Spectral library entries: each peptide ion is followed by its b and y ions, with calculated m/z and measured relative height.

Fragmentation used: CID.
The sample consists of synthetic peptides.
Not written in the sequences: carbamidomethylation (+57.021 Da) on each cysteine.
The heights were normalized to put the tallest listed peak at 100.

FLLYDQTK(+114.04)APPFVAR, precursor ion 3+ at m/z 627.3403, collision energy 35
246.156 2 y2+
246.650 1 y4++
261.160 14 b2+
295.176 5 y5++
343.703 72 y6++
345.224 6 y3+
374.244 9 b3+
379.221 7 y7++
492.293 6 y4+
500.290 6 y8++
537.307 9 b4+
550.814 9 y9++
562.293 11 b8++
589.346 46 y5+
597.811 29 b9++
614.844 7 y10++
646.338 4 b10++
652.334 5 b5+
672.357 9 y11++
686.398 69 y6+
753.889 36 y12++
757.436 20 y7+
768.398 3 b12++
780.393 7 b6+
810.431 100 y13++
817.932 1 b13++
853.451 2 b14++
866.973 4 y14++
881.440 6 b7+
1123.578 3 b8+
1194.615 20 b9+

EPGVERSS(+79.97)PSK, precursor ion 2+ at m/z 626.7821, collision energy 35
227.103 1 b2+
234.145 2 y2+
331.198 42 y3+
378.188 1 b7++
383.193 3 b4+
435.689 2 y7++
498.196 6 y4+
512.235 4 b5+
513.734 100 y9++
553.729 19 b10++
562.261 64 y10++
585.228 4 y5+
668.336 3 b6+
741.329 6 y6+
755.368 4 b7+
870.372 6 y7+
922.367 4 b8+
1019.419 1 b9+
1026.462 2 y9+
1106.451 6 b10+

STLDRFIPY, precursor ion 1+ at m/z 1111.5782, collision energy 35
417.198 5 b4+
539.286 1 y4+
573.299 28 b5+
695.388 100 y5+
720.367 19 b6+
810.414 3 y6+
833.452 47 b7+
923.499 3 y7+
930.504 13 b8+
1024.546 1 y8+